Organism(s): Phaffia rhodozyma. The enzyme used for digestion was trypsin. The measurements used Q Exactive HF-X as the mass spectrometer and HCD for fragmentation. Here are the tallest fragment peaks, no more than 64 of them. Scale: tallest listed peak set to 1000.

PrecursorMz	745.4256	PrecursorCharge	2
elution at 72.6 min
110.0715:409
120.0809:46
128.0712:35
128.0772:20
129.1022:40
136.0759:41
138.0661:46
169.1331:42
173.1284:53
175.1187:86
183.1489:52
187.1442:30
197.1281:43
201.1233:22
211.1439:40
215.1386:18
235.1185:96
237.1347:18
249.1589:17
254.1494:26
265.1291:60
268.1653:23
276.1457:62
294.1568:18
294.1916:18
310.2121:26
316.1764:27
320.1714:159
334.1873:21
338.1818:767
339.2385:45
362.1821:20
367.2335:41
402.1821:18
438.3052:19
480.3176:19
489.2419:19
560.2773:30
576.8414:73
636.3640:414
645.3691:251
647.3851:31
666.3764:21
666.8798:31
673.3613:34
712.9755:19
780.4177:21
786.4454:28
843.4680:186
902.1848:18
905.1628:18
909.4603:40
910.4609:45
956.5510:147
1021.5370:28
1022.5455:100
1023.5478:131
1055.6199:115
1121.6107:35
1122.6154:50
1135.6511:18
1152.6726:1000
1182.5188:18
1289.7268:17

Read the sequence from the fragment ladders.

The precursor sits at m/z 745.4256 with charge 2+, so the neutral mass is 1488.837 Da.

y series, C-terminal residue first, counted from water plus a proton (19.018):
y1 175.1187: +156.1009 = R
y(n) 489.2419: +314.1232 = a gap, perhaps Q + W
y(n) 560.2773: +71.0354 = A
y(n) 673.3613: +113.0840 = L/I
y(n) 786.4454: +113.0841 = L/I
y(n) 843.4680: +57.0226 = G
y(n) 956.5510: +113.0830 = L/I
y(n) 1055.6199: +99.0689 = V
y(n) 1152.6726: +97.0527 = P
y(n) 1289.7268: +137.0542 = H
Between the last y ion and the whole peptide (MH+): 200.12 = a gap, perhaps L/I + S, or T + V

From a start of one proton (1.007), the b ions read from the N-terminal end:
b2 201.1233: +200.1160 = a gap, perhaps L/I + S, or T + V
b3 338.1818: +137.0585 = H
b(n) 647.3851: +309.2033 = a gap that this step does not resolve

So far the sequence reads [gap 200.1160]HPVLGLLA[gap 314.1232]R, with masses in place of the unread parts. Read L as L or I.

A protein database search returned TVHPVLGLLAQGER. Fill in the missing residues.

200.1160 = TV (calculated 200.116)
314.1232 = QGE (calculated 314.123)
Its calculated mass is 1488.841 Da, and the precursor gives 1488.837.

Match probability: 99%
Annotated peaks:
* 110.07 = immonium H
* 169.13 = internal PV-CO
* 173.13 = a2
* 175.12 = y1
* 197.13 = internal PV
* 201.12 = b2
* 235.12 = internal HP
* 237.13 = internal VH
* 310.21 = internal PVL
* 320.17 = b3-H2O
* 334.19 = internal VHP
* 338.18 = b3
* 367.23 = internal PVLG
* 480.32 = internal PVLGL
* 489.24 = y4
* 560.28 = y5
* 576.84 = y11²⁺
* 636.36 = y12-H2O²⁺
* 645.37 = y12²⁺
* 647.39 = b6
* 673.36 = y6
* 786.45 = y7
* 843.47 = y8
* 956.55 = y9
* 1055.62 = y10
* 1135.65 = y11-NH3
* 1152.67 = y11
* 1289.73 = y12